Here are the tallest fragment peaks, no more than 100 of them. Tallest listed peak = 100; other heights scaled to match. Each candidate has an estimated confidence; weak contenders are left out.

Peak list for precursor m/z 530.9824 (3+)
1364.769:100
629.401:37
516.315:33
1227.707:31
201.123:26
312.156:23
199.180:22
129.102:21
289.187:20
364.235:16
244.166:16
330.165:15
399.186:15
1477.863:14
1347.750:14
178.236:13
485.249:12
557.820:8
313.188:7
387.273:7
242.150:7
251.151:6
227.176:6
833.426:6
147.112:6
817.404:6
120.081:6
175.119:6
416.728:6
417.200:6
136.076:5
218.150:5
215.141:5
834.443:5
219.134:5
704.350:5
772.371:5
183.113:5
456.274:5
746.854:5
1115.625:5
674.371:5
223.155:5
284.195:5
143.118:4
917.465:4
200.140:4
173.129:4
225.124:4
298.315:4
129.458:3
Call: ILHLENNKLEVLR
Certainty: near certain, 99%
Modifications: none | Calculated mass: 1589.9253 Da | Precursor error: +0.0 ppm | Intensity explained: 52% | Backbone bonds with an ion: 9 of 12 | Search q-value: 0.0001 | Neutral mass: 1589.925 Da
Ion assignments:
1364.769 → y11
629.401 → y5
516.315 → y4
1227.707 → y10
199.180 → a2
364.235 → b3
1477.863 → y12
1347.750 → y11-NH3
557.820 → y9++
387.273 → y3
251.151 → internal-LH
227.176 → b2
175.119 → y1
834.443 → b7
674.371 → y11-NH3++
223.155 → internal-LH-CO

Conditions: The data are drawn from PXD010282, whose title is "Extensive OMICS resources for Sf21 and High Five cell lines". The study's record names Spodoptera frugiperda and Trichoplusia ni. Sample conditions: strain: High Five; material: cells; extract: tryptic peptides, high pH reversed-phase prefractionated; method: MaxQuant Andromeda peak list, HCD FTMS. Enzymatic digestion was performed using trypsin. Where isotope peaks gave a fragment's charge, it was converted to its singly charged m/z.